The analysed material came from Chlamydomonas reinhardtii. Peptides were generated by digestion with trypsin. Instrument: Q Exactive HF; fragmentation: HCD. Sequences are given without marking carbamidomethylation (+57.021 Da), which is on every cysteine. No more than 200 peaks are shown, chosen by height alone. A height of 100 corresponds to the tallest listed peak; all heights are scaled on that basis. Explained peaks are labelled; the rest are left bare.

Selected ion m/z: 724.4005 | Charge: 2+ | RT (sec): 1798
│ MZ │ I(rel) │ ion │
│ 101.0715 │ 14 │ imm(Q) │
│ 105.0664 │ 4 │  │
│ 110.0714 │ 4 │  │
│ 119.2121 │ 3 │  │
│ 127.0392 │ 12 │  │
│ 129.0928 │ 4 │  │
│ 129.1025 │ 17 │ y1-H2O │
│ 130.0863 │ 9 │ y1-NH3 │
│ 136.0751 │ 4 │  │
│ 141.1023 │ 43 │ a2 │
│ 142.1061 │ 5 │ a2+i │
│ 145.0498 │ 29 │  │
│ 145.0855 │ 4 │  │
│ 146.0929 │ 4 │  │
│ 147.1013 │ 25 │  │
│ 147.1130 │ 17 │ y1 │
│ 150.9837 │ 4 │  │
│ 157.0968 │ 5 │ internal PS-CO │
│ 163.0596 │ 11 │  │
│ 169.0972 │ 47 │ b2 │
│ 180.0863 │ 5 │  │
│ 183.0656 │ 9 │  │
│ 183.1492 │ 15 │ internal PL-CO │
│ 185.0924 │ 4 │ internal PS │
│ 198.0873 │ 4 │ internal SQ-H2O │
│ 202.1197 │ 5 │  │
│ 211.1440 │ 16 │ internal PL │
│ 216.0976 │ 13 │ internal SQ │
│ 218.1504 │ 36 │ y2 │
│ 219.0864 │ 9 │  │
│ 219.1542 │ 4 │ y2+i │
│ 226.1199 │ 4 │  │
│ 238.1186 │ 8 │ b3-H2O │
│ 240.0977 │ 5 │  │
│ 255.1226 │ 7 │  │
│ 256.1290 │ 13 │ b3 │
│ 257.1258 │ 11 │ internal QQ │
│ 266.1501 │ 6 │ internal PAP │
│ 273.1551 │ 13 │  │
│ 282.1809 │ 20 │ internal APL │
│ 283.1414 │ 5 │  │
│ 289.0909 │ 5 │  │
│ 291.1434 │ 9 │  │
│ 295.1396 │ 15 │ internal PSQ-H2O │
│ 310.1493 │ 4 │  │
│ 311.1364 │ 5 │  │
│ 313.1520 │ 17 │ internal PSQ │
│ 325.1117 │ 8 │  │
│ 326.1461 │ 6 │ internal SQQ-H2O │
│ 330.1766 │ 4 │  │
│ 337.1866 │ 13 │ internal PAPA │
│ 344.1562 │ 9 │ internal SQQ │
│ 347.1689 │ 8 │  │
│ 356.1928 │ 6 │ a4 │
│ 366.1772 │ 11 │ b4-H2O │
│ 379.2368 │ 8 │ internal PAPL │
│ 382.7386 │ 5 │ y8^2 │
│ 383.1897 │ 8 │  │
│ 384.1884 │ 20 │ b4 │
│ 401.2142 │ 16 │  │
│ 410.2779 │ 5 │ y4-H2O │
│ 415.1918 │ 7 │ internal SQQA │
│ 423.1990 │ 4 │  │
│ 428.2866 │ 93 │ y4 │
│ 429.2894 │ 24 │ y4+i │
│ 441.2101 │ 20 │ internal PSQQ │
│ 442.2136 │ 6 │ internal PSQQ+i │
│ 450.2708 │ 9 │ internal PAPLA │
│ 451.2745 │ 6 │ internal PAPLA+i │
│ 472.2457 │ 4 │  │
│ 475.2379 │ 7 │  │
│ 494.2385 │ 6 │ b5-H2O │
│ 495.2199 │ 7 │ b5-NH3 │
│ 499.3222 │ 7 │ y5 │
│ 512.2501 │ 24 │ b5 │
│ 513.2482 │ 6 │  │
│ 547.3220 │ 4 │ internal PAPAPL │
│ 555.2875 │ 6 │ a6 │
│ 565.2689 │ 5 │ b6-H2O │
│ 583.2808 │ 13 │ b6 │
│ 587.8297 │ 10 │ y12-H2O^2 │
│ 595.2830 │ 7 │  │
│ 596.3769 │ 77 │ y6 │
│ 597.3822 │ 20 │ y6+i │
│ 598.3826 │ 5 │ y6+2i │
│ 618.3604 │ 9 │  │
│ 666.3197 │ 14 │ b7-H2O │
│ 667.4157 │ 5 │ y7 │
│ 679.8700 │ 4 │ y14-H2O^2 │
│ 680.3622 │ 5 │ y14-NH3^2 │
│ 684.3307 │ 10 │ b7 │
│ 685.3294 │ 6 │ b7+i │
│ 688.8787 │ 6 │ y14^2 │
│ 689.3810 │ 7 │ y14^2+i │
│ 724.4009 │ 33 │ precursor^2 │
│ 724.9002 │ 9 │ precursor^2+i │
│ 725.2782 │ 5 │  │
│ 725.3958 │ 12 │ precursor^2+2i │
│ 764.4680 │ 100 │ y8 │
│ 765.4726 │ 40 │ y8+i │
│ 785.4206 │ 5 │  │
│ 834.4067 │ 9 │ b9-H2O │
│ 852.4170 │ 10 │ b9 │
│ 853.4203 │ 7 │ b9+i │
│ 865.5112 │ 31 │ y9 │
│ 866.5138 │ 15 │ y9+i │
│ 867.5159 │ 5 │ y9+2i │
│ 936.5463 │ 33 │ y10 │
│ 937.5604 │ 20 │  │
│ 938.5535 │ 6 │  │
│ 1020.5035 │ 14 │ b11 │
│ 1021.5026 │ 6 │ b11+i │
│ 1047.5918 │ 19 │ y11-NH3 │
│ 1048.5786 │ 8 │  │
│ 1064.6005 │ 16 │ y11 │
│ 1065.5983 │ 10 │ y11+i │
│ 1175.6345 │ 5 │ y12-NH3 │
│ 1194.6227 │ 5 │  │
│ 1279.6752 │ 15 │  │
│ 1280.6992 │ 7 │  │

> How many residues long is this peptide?
Length: 15 residues.

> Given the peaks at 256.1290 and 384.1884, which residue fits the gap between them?
The two peaks differ by 128.0594; this matches glutamine (Q), residue mass 128.0586.

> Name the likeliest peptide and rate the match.
APSQQATPAPAPLAK
Certainty: 0.99
Next best: n/a

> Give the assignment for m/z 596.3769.
The ion y6 gives the peak at m/z 596.3769; it corresponds to the last 6 residues (PAPLAK), charge 1+.

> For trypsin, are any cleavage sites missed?
Missed cleavages: none.

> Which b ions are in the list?
b2, b3, b4, b5, b6, b7, b9 and b11.